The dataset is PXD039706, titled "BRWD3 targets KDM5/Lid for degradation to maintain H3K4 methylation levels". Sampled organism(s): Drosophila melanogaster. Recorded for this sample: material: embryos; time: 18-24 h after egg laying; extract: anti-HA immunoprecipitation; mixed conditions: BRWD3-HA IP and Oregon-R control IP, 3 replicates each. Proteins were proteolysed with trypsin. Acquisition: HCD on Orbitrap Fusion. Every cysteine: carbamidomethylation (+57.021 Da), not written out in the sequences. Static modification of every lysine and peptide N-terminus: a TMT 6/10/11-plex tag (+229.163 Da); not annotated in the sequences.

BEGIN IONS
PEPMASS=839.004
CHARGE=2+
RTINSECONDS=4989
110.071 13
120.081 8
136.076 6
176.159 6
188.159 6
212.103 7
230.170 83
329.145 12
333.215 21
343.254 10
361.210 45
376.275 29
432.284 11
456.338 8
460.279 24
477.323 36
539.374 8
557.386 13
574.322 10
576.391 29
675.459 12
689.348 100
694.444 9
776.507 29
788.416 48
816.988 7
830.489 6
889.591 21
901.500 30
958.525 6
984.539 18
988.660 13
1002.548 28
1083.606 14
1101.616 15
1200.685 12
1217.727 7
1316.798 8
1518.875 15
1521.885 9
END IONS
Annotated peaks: 376.28 y1, 477.32 y2, 576.39 y3, 675.46 y4, 776.51 y5, 889.59 y6, 988.66 y7, 1217.73 y9, 1316.80 y10, 361.21 b1, 460.28 b2, 574.32 b3, 689.35 b4, 788.42 b5, 901.50 b6, 1002.55 b7, 1101.62 b8, 1200.69 b9, 984.54 b7-H2O, 1083.61 b8-H2O, 333.22 a1, 432.28 a2, 830.49 precursor-NH3(2+), 329.15 internal VND, 230.17 cleaved tag
Peptide: MVNDVITVVTK
Estimated confidence: 99%
Other contenders: none
Modified residues: only the fixed ones
Matched intensity: 83%
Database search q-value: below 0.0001
Protein match: DNA damage-binding protein 1 (pic, Q9XYZ5)
Protein positions: 93-103
Taxon: Drosophila melanogaster
Precursor neutral mass: 1675.993 Da